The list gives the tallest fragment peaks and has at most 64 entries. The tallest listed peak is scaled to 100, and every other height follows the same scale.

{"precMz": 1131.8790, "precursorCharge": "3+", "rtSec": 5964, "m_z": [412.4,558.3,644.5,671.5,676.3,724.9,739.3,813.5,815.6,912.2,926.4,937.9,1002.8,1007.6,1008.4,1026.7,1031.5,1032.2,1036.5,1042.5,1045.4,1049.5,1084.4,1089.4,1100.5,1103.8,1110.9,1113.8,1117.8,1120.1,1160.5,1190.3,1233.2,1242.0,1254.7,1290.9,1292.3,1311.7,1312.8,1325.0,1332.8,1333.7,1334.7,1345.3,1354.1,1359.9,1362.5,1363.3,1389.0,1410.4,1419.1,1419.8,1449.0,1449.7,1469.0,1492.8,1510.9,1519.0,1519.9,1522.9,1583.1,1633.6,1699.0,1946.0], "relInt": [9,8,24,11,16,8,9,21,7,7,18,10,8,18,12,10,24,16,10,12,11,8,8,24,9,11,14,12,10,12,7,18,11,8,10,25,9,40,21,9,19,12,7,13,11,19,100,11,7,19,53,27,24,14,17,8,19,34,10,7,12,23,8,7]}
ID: KTGATVIGSAEMADYLSSYHGVENVHGMNIGGK - firm, 99%
Molecular formula: C145H229N41O49S2
Precursor error: +0.7 ppm
Intensity explained: 55%
Cleavages seen: 18 of 32
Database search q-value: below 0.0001
Protein's organism: Staphylococcus aureus
Precursor neutral mass: 3392.615 Da
Interpreted peaks:
| m/z | ion |
|---|---|
| 558.3 | b6 |
| 671.5 | b7 |
| 676.3 | y7 |
| 813.5 | y8 |
| 815.6 | b9 |
| 1026.7 | y10 |
| 1031.5 | y19^2 |
| 1045.4 | b30^3 |
| 1089.4 | y20^2 or y32^3 |
| 1120.1 | b22^2 |
| 1190.3 | y22^2 |
| 1242.0 | b24^2 |
| 1254.7 | y12 or y23^2 |
| 1311.7 | y13 |
| 1312.8 | y13 M+1 |
| 1332.8 | b14 |
| 1359.9 | b26^2 |
| 1362.5 | y26^2 |
| 1419.1 | y27^2 |
| 1449.0 | y14 |
| 1510.9 | b29^2 |
| 1519.0 | y29^2 |
| 1583.1 | y31^2 |
| 1633.6 | y32^2 |
| 1699.0 | y16 |
| 1946.0 | b19 |

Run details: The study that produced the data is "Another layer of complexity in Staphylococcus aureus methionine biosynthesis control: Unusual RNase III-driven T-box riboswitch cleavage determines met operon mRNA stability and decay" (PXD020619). Derived from Staphylococcus aureus subsp. aureus str. Newman. Proteins were proteolysed with trypsin. Fragmentation: CID. Fragment masses are of low resolution, good to about 0.5 m/z.